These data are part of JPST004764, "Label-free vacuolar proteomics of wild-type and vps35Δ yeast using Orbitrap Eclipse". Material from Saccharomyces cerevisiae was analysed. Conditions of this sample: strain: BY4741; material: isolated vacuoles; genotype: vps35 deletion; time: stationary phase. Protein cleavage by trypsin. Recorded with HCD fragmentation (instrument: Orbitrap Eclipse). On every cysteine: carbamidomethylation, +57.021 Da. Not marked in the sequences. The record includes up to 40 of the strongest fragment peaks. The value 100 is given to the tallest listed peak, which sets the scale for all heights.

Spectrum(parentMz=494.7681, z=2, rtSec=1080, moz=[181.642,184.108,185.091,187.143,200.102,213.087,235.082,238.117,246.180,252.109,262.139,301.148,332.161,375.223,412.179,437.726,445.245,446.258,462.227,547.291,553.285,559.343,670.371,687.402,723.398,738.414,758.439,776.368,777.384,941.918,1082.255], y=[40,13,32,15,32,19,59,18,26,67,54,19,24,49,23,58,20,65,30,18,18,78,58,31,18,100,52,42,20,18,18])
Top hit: ETAQLAIDK
Estimated confidence: 99%
Mass error: -2.0 ppm; Bond coverage: 6 of 8; Protein: ARS-binding factor 1 (ABF1, P14164); Location: 576-584; Organism: Saccharomyces cerevisiae
Explained peaks: 262.139 is y2, 375.223 is y3, 446.258 is y4, 559.343 is y5, 687.402 is y6, 758.439 is y7, 670.371 is y6-NH3, 213.087 is b2-H2O, 412.179 is b4-H2O, 301.148 is int(TAQ)